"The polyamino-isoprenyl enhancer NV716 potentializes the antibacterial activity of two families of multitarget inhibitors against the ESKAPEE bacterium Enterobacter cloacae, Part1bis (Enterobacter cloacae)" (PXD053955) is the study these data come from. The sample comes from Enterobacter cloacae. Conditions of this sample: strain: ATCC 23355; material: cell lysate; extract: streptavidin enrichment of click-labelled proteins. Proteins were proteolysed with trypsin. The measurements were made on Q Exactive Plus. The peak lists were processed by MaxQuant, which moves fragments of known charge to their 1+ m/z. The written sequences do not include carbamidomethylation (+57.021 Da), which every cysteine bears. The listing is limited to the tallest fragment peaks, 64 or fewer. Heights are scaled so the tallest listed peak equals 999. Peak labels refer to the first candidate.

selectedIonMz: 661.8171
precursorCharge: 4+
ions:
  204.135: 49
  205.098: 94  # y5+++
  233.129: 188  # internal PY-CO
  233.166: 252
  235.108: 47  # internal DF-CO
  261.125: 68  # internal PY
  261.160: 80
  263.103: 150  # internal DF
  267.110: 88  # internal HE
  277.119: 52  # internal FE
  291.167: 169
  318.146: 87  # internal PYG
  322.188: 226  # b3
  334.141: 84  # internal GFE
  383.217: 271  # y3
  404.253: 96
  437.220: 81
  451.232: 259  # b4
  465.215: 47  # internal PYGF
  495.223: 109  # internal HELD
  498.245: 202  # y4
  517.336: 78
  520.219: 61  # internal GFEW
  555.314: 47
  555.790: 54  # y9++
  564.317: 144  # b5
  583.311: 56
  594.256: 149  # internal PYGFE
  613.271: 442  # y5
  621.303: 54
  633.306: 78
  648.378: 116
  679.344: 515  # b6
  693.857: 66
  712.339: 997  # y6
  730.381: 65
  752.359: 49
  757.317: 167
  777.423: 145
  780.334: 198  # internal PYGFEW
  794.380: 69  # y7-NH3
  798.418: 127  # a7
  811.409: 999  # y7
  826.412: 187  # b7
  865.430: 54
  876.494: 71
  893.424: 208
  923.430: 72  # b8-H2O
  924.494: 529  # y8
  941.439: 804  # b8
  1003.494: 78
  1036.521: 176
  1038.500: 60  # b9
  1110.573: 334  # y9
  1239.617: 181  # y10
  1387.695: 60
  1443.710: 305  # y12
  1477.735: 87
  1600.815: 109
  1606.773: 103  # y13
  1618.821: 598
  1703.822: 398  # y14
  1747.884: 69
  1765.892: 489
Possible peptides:
- ALHELDFDPYGFEWLVVDDHAR | 99%
Modified residues: none
Monoisotopic mass: 2643.2394 Da
Precursor mass error: -0.0 ppm
Matched intensity: 70%
Backbone bonds with an ion: 16 of 21
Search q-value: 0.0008
From protein: 1,4-alpha-glucan branching enzyme GlgB (glgB, A0A7H8UBW2)
Location: 615-636
Protein's organism: Enterobacter cloacae